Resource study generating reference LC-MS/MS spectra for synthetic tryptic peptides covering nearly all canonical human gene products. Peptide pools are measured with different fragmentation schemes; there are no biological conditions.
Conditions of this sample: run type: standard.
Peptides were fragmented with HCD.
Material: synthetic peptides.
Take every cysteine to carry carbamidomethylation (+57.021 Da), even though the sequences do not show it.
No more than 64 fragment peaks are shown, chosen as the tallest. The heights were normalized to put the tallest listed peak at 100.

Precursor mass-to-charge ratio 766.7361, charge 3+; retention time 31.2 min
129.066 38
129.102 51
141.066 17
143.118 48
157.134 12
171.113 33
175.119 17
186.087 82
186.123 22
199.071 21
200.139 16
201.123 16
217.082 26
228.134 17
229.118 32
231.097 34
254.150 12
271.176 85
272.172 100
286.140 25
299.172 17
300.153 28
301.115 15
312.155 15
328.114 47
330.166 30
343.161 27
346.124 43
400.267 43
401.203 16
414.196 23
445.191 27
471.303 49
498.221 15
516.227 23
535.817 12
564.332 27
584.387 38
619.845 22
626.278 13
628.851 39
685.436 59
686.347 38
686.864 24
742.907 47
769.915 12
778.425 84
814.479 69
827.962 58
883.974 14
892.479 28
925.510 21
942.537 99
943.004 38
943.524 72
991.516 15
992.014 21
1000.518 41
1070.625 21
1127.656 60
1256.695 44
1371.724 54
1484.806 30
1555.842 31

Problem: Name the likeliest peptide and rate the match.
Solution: AGGLDTEVALDEGKQETLAKPR
Estimated confidence: 0.99

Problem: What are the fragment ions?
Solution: 129.07 b2, 143.12 internal-GL-CO, 171.11 internal-GL, 175.12 y1, 186.09 b3, 186.12 internal-GK, 199.07 internal-DT-H2O, 200.14 internal-AK, 201.12 internal-LD-CO, 217.08 internal-DT, 228.13 internal-GGL, 229.12 internal-LD, 231.10 internal-TE, 271.18 a4, 272.17 y2, 286.14 internal-GLD, 299.17 b4, 300.15 internal-EVA, 312.16 internal-LDT-H2O, 328.11 internal-DTE-H2O, 330.17 internal-LDT, 343.16 internal-GGLD, 346.12 internal-DTE, 400.27 y3, 401.20 internal-TEVA, 414.20 b5, 445.19 internal-DTEV, 471.30 y4, 535.82 y9 2+, 564.33 y10 2+, 584.39 y5, 619.85 y11-H2O 2+, 626.28 b7-H2O, 628.85 y11 2+, 685.44 y6, 742.91 y13 2+, 769.92 y14-NH3 2+, 778.43 y14 2+, 814.48 y7, 827.96 y15 2+, 883.97 y16-NH3 2+, 892.48 y16 2+, 925.51 y8-NH3, 942.54 y8, 943.00 y17 2+, 991.52 y18-H2O 2+, 992.01 y18-NH3 2+, 1000.52 y18 2+, 1070.63 y9, 1127.66 y10, 1256.70 y11, 1371.72 y12, 1484.81 y13, 1555.84 y14

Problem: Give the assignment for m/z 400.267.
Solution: m/z 400.267 is y3: the last 3 residues (KPR), charge 1+.